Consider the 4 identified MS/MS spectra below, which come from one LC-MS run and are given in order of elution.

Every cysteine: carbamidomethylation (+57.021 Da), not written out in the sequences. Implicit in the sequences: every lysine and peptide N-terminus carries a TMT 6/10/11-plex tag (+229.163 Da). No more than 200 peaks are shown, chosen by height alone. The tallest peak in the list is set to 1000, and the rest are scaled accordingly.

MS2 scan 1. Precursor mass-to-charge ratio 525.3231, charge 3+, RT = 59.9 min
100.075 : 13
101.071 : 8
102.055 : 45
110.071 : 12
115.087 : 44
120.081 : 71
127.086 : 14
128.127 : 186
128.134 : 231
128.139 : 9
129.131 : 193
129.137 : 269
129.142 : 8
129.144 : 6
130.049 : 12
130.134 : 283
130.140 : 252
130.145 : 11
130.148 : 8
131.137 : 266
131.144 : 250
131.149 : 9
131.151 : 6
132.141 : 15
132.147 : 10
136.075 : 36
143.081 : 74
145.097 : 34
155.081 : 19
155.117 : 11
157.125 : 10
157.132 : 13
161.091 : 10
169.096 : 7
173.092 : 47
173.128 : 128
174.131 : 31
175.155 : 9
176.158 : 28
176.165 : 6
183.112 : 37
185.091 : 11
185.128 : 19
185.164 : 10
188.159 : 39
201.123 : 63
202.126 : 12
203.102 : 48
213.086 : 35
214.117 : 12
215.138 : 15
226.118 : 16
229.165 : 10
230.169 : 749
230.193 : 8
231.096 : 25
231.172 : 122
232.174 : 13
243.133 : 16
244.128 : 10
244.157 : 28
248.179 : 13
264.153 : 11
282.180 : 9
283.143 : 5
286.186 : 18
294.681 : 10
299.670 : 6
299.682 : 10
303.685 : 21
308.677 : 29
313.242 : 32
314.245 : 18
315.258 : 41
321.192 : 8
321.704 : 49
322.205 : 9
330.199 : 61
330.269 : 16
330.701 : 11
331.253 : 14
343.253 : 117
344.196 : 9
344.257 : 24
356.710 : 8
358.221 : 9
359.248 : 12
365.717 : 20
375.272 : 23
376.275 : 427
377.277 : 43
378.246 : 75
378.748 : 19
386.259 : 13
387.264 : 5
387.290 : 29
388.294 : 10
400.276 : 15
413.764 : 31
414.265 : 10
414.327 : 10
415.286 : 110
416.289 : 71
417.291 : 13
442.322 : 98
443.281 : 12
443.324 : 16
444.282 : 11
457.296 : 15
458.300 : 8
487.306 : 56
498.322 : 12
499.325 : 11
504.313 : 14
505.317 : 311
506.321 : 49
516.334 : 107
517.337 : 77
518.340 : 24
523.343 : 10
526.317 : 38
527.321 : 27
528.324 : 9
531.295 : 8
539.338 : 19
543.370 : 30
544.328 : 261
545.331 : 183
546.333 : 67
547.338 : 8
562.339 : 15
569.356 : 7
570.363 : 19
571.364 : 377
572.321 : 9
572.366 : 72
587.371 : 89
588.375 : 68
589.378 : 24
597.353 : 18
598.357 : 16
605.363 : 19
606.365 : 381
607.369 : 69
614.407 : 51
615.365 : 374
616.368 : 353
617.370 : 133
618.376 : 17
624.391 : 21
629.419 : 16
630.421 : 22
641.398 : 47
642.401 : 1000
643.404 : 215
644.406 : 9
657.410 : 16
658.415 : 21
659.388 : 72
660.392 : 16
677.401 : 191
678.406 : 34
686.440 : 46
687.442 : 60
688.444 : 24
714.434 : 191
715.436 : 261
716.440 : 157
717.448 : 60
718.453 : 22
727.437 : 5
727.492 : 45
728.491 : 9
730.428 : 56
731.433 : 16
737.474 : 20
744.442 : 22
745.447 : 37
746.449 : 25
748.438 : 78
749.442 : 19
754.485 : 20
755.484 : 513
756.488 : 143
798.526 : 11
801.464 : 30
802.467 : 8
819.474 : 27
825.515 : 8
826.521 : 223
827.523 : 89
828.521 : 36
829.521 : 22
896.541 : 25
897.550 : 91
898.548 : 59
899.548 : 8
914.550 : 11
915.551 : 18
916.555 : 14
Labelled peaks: 376.275 [y1 +K], 505.317 [y2 +E], 606.365 [y3 +T], 303.685 [y3 2+], 677.401 [y4 +A], 748.438 [y5 +A], 819.474 [y6 +A], 343.253 [b1 +L], 442.322 [b2 +V], 571.364 [b3 +E], 642.401 [b4 +A], 755.484 [b5 +L], 826.521 [b6 +A], 897.550 [b7 +A], 359.248 [y1-NH3], 487.306 [y2-H2O], 244.157 [y2-H2O 2+], 294.681 [y3-H2O 2+], 659.388 [y4-H2O], 330.199 [y4-H2O 2+], 730.428 [y5-H2O], 365.717 [y5-H2O 2+], 801.464 [y6-H2O], 914.550 [y7-H2O], 624.391 [b4-H2O], 737.474 [b5-H2O], 315.258 [a1], 414.327 [a2], 543.370 [a3], 614.407 [a4], 727.492 [a5], 798.526 [a6], 115.087 [int(AA-CO)], 143.081 [int(AA)], 145.097 [int(AT-CO)], 155.081 [int(AT-H2O)], 157.132 [int(AL-CO)], 173.092 [int(AT)], 185.128 [int(AL)], 203.102 [int(TE-CO)], 213.086 [int(TE-H2O)], 214.117 [int(AAA)], 226.118 [int(AAT-H2O)], 231.096 [int(TE)], 244.128 [int(AAT)], 102.055 [imm. E], 230.169 [tag ion], 128.127 [reporter ion], 128.134 [reporter ion], 128.139 [reporter ion], 129.131 [reporter ion], 129.137 [reporter ion], 129.142 [reporter ion], 129.144 [reporter ion], 130.134 [reporter ion], 130.140 [reporter ion], 130.145 [reporter ion], 130.148 [reporter ion], 131.137 [reporter ion], 131.144 [reporter ion], 131.149 [reporter ion], 131.151 [reporter ion], 231.172 [tag ion isotope], 232.174 [tag ion 2nd isotope], 330.701 [y4-H2O 2+ isotope], 344.257 [b1 isotope], 377.277 [y1 isotope], 443.324 [b2 isotope], 506.321 [y2 isotope], 572.366 [b3 isotope], 607.369 [y3 isotope], 643.404 [b4 isotope], 644.406 [b4 2nd isotope], 660.392 [y4-H2O isotope], 678.406 [y4 isotope], 728.491 [a5 isotope], 731.433 [y5-H2O isotope], 749.442 [y5 isotope], 756.488 [b5 isotope], 802.467 [y6-H2O isotope], 827.523 [b6 isotope], 828.521 [b6 2nd isotope], 829.521 [b6 3rd isotope], 898.548 [b7 isotope], 899.548 [b7 2nd isotope]
First choice: LVEALAAATEK
Posterior probability: 0.99
PTMs: only the fixed ones
Explained intensity: 66%
Backbone bonds with an ion: 10 of 10
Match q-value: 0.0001
Protein match: Tudor-interacting repair regulator protein (NUDT16L1, Q9BRJ7)
Taxon: Homo sapiens
Neutral mass: 1572.947 Da
Residues the ladder does not order: none

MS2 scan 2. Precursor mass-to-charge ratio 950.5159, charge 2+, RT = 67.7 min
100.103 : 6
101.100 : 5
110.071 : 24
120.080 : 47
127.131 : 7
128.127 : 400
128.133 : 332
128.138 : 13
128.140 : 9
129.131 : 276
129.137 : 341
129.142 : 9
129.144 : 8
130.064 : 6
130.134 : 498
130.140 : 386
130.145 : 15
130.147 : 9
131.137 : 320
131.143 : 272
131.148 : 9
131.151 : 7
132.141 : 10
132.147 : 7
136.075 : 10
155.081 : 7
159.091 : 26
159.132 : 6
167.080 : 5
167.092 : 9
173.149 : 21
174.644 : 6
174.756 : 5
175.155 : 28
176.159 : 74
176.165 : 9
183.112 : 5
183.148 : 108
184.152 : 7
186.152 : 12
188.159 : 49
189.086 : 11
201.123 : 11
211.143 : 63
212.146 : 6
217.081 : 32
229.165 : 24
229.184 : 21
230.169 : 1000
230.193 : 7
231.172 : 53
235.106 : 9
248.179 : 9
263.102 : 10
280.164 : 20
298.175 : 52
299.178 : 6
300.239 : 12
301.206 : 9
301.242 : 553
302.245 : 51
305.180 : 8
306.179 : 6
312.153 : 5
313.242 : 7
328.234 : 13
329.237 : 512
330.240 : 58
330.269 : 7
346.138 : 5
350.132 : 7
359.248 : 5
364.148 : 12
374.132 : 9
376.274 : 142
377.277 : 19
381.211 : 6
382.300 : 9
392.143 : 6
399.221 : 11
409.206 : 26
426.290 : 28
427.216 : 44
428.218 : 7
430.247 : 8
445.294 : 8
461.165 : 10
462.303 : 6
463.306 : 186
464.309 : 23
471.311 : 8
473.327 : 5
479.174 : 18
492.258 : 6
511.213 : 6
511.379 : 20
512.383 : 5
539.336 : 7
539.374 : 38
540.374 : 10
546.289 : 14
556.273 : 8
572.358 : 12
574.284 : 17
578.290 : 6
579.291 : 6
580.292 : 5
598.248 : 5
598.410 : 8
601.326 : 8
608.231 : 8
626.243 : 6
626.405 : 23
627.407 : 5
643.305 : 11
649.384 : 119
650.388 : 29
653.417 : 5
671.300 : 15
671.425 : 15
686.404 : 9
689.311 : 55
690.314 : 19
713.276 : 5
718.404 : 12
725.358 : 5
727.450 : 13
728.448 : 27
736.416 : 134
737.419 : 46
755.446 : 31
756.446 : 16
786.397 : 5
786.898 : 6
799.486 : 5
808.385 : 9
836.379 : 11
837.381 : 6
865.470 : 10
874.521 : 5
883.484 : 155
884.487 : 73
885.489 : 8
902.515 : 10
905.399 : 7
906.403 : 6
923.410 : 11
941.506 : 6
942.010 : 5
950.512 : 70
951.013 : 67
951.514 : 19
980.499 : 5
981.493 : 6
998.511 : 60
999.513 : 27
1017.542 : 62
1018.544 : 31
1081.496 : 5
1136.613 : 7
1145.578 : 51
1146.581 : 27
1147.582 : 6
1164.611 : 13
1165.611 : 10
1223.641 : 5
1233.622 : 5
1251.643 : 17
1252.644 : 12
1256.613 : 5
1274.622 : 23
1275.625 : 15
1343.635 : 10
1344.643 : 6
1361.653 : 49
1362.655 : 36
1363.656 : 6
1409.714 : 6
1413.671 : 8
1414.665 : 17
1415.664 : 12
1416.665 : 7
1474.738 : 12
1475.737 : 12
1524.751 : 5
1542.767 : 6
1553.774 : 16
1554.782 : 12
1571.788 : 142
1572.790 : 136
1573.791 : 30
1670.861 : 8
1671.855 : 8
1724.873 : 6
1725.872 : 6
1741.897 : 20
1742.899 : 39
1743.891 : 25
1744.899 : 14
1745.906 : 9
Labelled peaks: 376.274 [y1 +K], 463.306 [y2 +S], 649.384 [y3 +W], 736.416 [y4 +S], 883.484 [y5 +F], 998.511 [y6 +D], 1145.578 [y7 +F], 1274.622 [y8 +E], 1361.653 [y9 +S], 1474.738 [y10 +L], 1571.788 [y11 +P], 786.397 [y11 2+], 329.237 [b1 +V], 426.290 [b2 +P], 539.374 [b3 +L], 626.405 [b4 +S], 755.446 [b5 +E], 902.515 [b6 +F], 1017.542 [b7 +D], 1164.611 [b8 +F], 1251.643 [b9 +S], 1524.751 [b11 +WS], 359.248 [y1-NH3], 445.294 [y2-H2O], 718.404 [y4-H2O], 865.470 [y5-H2O], 980.499 [y6-H2O], 981.493 [y6-NH3], 1256.613 [y8-H2O], 1343.635 [y9-H2O], 1553.774 [y11-H2O], 1233.622 [b9-H2O], 301.242 [a1], 511.379 [a3], 598.410 [a4], 727.450 [a5], 874.521 [a6], 1136.613 [a8], 1223.641 [a9], 941.506 [precursor-H2O 2+], 950.512 [precursor 2+], 183.112 [int(LS-H2O)], 183.148 [int(PL-CO)], 189.086 [int(SE-CO)], 201.123 [int(LS)], 211.143 [int(PL)], 217.081 [int(SE)], 235.106 [int(FS)], 263.102 [int(FD)], 280.164 [int(PLS-H2O)], 298.175 [int(PLS)], 346.138 [int(SEF-H2O)], 350.132 [int(DFS)], 364.148 [int(SEF)], 374.132 [int(EFD-H2O)], 392.143 [int(EFD)], 427.216 [int(PLSE)], 479.174 [int(SEFD)], 574.284 [int(PLSEF)], 689.311 [int(PLSEFD)], 120.080 [imm. F], 159.091 [imm. W], 230.169 [tag ion], 127.131 [reporter ion], 128.127 [reporter ion], 128.133 [reporter ion], 128.138 [reporter ion], 128.140 [reporter ion], 129.131 [reporter ion], 129.137 [reporter ion], 129.142 [reporter ion], 129.144 [reporter ion], 130.134 [reporter ion], 130.140 [reporter ion], 130.145 [reporter ion], 130.147 [reporter ion], 131.137 [reporter ion], 131.143 [reporter ion], 131.148 [reporter ion], 131.151 [reporter ion], 184.152 [int(PL-CO) isotope], 212.146 [int(PL) isotope], 231.172 [tag ion isotope], 299.178 [int(PLS) isotope], 302.245 [a1 isotope], 330.240 [b1 isotope], 377.277 [y1 isotope], 428.218 [int(PLSE) isotope], 464.309 [y2 isotope], 512.383 [a3 isotope], 540.374 [b3 isotope], 627.407 [b4 isotope], 650.388 [y3 isotope], 690.314 [int(PLSEFD) isotope], 737.419 [y4 isotope], 756.446 [b5 isotope], 786.898 [y11 2+ isotope], 884.487 [y5 isotope], 885.489 [y5 2nd isotope], 942.010 [precursor-H2O 2+ isotope], 951.013 [precursor 2+ isotope], 951.514 [precursor 2+ 2nd isotope], 999.513 [y6 isotope], 1018.544 [b7 isotope], 1146.581 [y7 isotope], 1147.582 [y7 2nd isotope], 1165.611 [b8 isotope], 1252.644 [b9 isotope], 1275.625 [y8 isotope], 1344.643 [y9-H2O isotope], 1362.655 [y9 isotope], 1363.656 [y9 2nd isotope], 1475.737 [y10 isotope], 1554.782 [y11-H2O isotope], 1572.790 [y11 isotope], 1573.791 [y11 2nd isotope]
First choice: VPLSEFDFSWSK
Posterior probability: 0.99
PTMs: only the fixed ones
Explained intensity: 89%
Backbone bonds with an ion: 11 of 11
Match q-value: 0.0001
Protein match: ATP-dependent RNA helicase DDX18 (DDX18, Q9NVP1)
Taxon: Homo sapiens
Neutral mass: 1899.017 Da
Residues the ladder does not order: none

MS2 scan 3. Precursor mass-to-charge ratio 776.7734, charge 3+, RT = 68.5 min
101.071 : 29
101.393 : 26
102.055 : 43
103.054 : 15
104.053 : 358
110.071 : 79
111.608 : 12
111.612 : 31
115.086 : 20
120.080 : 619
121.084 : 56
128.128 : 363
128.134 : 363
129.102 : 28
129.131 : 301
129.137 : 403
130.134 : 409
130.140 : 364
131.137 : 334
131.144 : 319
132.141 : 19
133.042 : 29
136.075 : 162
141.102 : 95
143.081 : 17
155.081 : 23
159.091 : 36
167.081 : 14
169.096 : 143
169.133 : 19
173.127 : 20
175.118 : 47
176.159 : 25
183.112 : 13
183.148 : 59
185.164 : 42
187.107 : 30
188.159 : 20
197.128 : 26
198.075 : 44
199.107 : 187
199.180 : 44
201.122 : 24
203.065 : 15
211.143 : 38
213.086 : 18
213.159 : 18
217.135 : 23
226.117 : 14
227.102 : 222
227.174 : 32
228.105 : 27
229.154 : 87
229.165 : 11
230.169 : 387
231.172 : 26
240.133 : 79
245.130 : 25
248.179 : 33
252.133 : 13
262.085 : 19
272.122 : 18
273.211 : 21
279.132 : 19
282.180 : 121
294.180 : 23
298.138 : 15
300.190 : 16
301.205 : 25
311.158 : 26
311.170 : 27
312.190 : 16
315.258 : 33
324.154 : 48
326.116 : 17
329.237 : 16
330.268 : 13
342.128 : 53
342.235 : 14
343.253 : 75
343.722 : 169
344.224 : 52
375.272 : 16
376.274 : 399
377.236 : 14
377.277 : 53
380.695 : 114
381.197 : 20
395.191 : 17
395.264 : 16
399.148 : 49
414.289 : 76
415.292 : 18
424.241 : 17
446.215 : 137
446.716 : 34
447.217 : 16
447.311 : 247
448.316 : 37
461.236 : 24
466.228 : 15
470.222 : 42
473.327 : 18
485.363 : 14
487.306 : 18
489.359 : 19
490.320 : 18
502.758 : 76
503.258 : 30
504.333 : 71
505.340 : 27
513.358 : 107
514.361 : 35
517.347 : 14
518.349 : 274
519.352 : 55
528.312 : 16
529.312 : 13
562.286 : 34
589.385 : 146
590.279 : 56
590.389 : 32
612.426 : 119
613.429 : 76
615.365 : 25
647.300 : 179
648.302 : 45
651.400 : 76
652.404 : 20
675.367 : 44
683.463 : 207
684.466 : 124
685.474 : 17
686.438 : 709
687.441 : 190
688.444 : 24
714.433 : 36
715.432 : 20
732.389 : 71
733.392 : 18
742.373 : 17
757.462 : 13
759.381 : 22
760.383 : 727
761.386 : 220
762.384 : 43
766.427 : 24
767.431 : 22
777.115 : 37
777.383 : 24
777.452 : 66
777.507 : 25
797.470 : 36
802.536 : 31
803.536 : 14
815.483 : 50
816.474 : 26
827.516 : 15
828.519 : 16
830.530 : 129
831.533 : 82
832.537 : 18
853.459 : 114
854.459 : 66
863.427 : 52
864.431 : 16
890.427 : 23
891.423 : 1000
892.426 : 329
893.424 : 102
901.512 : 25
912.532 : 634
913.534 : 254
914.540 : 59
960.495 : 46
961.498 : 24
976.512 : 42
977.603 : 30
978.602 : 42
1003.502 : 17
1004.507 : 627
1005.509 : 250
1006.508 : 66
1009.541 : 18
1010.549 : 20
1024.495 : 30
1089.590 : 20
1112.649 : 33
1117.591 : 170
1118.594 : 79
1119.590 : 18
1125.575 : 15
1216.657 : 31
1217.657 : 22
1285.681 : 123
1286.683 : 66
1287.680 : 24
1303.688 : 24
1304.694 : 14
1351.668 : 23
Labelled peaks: 376.274 [y1 +K], 447.311 [y2 +A], 518.349 [y3 +A], 589.385 [y4 +A], 686.438 [y5 +P], 343.722 [y5 2+], 815.483 [y6 +E], 912.532 [y7 +P], 1112.649 [y9 +SL], 301.205 [b1 +A], 461.236 [b2 +C], 590.279 [b3 +E], 647.300 [b4 +G], 760.383 [b5 +L], 891.423 [b6 +M], 1004.507 [b7 +L], 1117.591 [b8 +L], 1216.657 [b9 +V], 1303.688 [b10 +S], 797.470 [y6-H2O], 742.373 [b5-H2O], 1285.681 [b10-H2O], 273.211 [a1], 562.286 [a3], 732.389 [a5], 863.427 [a6], 976.512 [a7], 1089.590 [a8], 115.086 [int(AA-CO)], 141.102 [int(PA-CO)], 143.081 [int(AA)], 169.096 [int(PA)], 173.127 [int(SL-CO)], 183.112 [int(SL-H2O)], 183.148 [int(LP-CO)], 185.164 [int(LV-CO)], 187.107 [int(VS)], 199.107 [int(PE-CO)], 199.180 [int(LL-CO)], 201.122 [int(SL)], 211.143 [int(LP)], 213.159 [int(LV)], 217.135 [int(LM-CO)], 227.102 [int(PE)], 227.174 [int(LL)], 240.133 [int(PAA)], 245.130 [int(LM)], 282.180 [int(LVS-H2O)], 298.138 [int(EPA)], 300.190 [int(LVS)], 311.170 [int(PAAA)], 324.154 [int(PEP)], 395.191 [int(PEPA)], 466.228 [int(PEPAA)], 102.055 [imm. E], 104.053 [imm. M], 133.042 [imm. C(cam)], 230.169 [tag ion], 128.128 [reporter ion], 128.134 [reporter ion], 129.131 [reporter ion], 129.137 [reporter ion], 130.134 [reporter ion], 130.140 [reporter ion], 131.137 [reporter ion], 131.144 [reporter ion], 132.141 [reporter ion isotope], 228.105 [int(PE) isotope], 231.172 [tag ion isotope], 344.224 [y5 2+ isotope], 377.277 [y1 isotope], 448.316 [y2 isotope], 519.352 [y3 isotope], 590.389 [y4 isotope], 648.302 [b4 isotope], 687.441 [y5 isotope], 688.444 [y5 2nd isotope], 733.392 [a5 isotope], 761.386 [b5 isotope], 762.384 [b5 2nd isotope], 864.431 [a6 isotope], 892.426 [b6 isotope], 893.424 [b6 2nd isotope], 913.534 [y7 isotope], 914.540 [y7 2nd isotope], 1005.509 [b7 isotope], 1006.508 [b7 2nd isotope], 1118.594 [b8 isotope], 1119.590 [b8 2nd isotope], 1217.657 [b9 isotope], 1286.683 [b10-H2O isotope], 1287.680 [b10-H2O 2nd isotope], 1304.694 [b10 isotope]
First choice: ACEGLMLLVSLPEPAAAK
Posterior probability: 0.99
PTMs: only the fixed ones
Explained intensity: 74%
Backbone bonds with an ion: 17 of 17
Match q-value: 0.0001
Protein match: FHF complex subunit HOOK interacting protein 2A (FHIP2A, Q5W0V3)
Taxon: Homo sapiens
Neutral mass: 2327.298 Da
Residues the ladder does not order: none

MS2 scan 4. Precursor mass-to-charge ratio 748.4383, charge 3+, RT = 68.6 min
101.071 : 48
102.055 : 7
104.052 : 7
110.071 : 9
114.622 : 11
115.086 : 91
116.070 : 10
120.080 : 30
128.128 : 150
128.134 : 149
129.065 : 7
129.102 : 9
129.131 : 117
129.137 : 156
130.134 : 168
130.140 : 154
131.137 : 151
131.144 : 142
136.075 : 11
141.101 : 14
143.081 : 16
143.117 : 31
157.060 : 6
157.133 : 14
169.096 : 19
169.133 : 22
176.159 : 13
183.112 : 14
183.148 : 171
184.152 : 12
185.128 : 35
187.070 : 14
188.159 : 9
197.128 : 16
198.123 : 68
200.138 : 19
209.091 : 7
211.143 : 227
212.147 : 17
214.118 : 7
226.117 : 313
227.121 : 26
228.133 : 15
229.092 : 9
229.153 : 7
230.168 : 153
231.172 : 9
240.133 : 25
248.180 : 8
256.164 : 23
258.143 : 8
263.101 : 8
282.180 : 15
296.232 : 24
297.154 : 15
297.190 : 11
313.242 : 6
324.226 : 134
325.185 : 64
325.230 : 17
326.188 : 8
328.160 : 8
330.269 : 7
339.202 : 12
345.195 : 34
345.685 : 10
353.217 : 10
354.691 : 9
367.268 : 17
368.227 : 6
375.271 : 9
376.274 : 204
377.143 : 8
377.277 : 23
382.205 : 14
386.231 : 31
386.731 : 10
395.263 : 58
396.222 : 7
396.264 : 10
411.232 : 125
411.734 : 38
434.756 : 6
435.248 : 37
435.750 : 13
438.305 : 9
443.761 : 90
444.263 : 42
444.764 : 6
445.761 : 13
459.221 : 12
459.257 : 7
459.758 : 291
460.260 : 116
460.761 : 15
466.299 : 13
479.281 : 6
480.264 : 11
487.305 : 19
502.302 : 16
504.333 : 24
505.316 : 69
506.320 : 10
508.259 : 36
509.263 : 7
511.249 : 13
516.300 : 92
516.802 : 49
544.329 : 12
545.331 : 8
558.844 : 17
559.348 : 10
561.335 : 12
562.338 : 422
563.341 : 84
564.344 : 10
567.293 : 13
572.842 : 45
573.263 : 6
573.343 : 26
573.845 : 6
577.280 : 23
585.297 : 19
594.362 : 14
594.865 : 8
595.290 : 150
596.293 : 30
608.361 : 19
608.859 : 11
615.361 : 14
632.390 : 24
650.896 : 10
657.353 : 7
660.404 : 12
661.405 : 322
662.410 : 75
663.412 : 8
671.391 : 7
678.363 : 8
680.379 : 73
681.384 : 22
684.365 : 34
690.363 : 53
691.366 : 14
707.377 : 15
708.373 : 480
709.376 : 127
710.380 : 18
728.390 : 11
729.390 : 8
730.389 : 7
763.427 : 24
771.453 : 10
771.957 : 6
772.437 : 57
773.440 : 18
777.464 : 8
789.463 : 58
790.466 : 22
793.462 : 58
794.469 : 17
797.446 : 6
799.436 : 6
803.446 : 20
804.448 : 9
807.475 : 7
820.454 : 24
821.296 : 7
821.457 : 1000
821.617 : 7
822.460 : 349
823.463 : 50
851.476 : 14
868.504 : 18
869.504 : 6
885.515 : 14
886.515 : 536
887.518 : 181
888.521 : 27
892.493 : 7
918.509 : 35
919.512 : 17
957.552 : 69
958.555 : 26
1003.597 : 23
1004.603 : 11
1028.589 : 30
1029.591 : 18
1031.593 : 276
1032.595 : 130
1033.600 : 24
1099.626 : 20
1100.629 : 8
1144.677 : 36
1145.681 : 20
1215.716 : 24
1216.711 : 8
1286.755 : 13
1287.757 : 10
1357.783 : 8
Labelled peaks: 376.274 [y1 +K], 505.316 [y2 +E], 562.338 [y3 +G], 661.405 [y4 +V], 789.463 [y5 +Q], 886.515 [y6 +P], 443.761 [y6 2+], 957.552 [y7 +A], 479.281 [y7 2+], 1028.589 [y8 +A], 1099.626 [y9 +A], 345.195 [b1 +D], 508.259 [b2 +Y], 595.290 [b3 +S], 708.373 [b4 +L], 821.457 [b5 +L], 918.509 [b6 +P], 1031.593 [b7 +L], 1144.677 [b8 +L], 1215.716 [b9 +A], 1286.755 [b10 +A], 1357.783 [b11 +A], 487.305 [y2-H2O], 544.329 [y3-H2O], 771.453 [y5-H2O], 772.437 [y5-NH3], 386.231 [y5-H2O 2+], 868.504 [y6-H2O], 434.756 [y6-H2O 2+], 435.248 [y6-NH3 2+], 577.280 [b3-H2O], 690.363 [b4-H2O], 803.446 [b5-H2O], 480.264 [a2], 567.293 [a3], 680.379 [a4], 793.462 [a5], 1003.597 [a7], 115.086 [int(AA-CO)], 141.101 [int(AP-CO)], 143.081 [int(AA)], 157.133 [int(LA-CO)], 169.096 [int(AP)], 183.148 [int(LP-CO)], 185.128 [int(LA)], 187.070 [int(GE)], 198.123 [int(PQ-CO)], 200.138 [int(QV-CO)], 211.143 [int(LP)], 214.118 [int(AAA)], 226.117 [int(PQ)], 228.133 [int(QV)], 240.133 [int(AAP)], 256.164 [int(LAA)], 297.154 [int(APQ)], 324.226 [int(LLP)], 325.185 [int(PQV)], 382.205 [int(PQVG)], 395.263 [int(PLLA)], 396.222 [int(APQV)], 466.299 [int(PLLAA)], 511.249 [int(PQVGE)], 101.071 [imm. Q], 102.055 [imm. E], 136.075 [imm. Y], 230.168 [tag ion], 128.128 [reporter ion], 128.134 [reporter ion], 129.131 [reporter ion], 129.137 [reporter ion], 130.134 [reporter ion], 130.140 [reporter ion], 131.137 [reporter ion], 131.144 [reporter ion], 184.152 [int(LP-CO) isotope], 212.147 [int(LP) isotope], 227.121 [int(PQ) isotope], 231.172 [tag ion isotope], 325.230 [int(LLP) isotope], 326.188 [int(PQV) isotope], 377.277 [y1 isotope], 386.731 [y5-H2O 2+ isotope], 396.264 [int(PLLA) isotope], 435.750 [y6-NH3 2+ isotope], 444.263 [y6 2+ isotope], 444.764 [y6 2+ 2nd isotope], 506.320 [y2 isotope], 509.263 [b2 isotope], 545.331 [y3-H2O isotope], 563.341 [y3 isotope], 564.344 [y3 2nd isotope], 596.293 [b3 isotope], 662.410 [y4 isotope], 663.412 [y4 2nd isotope], 681.384 [a4 isotope], 691.366 [b4-H2O isotope], 709.376 [b4 isotope], 710.380 [b4 2nd isotope], 773.440 [y5-NH3 isotope], 790.466 [y5 isotope], 794.469 [a5 isotope], 804.448 [b5-H2O isotope], 822.460 [b5 isotope], 823.463 [b5 2nd isotope], 869.504 [y6-H2O isotope], 887.518 [y6 isotope], 888.521 [y6 2nd isotope], 919.512 [b6 isotope], 958.555 [y7 isotope], 1004.603 [a7 isotope], 1029.591 [y8 isotope], 1032.595 [b7 isotope], 1033.600 [b7 2nd isotope], 1100.629 [y9 isotope], 1145.681 [b8 isotope], 1216.711 [b9 isotope], 1287.757 [b10 isotope]
First choice: DYSLLPLLAAAPQVGEK
Posterior probability: 0.99
PTMs: only the fixed ones
Explained intensity: 84%
Backbone bonds with an ion: 16 of 16
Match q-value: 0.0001
Protein match: Coilin (COIL, P38432)
Taxon: Homo sapiens
Neutral mass: 2242.293 Da
Residues the ladder does not order: none

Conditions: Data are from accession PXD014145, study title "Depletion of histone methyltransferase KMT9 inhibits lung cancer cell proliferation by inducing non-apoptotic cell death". The sample originates from Homo sapiens. The study asks what the histone methyltransferase KMT9 does in lung cancer cells. A549 lung adenocarcinoma cells were transfected with control siRNA or siRNA against KMT9alpha (4 replicates each), and proteomes were compared by TMT multiplexing alongside RNA-Seq and functional assays. The sample: strain: A549; material: cells; time: 3 days after transfection; medium: DMEM with 10% fetal calf serum; mixed conditions: siControl and siKMT9alpha knock-down, 4 replicates each. Cleaved with trypsin. Acquired on Q Exactive with HCD.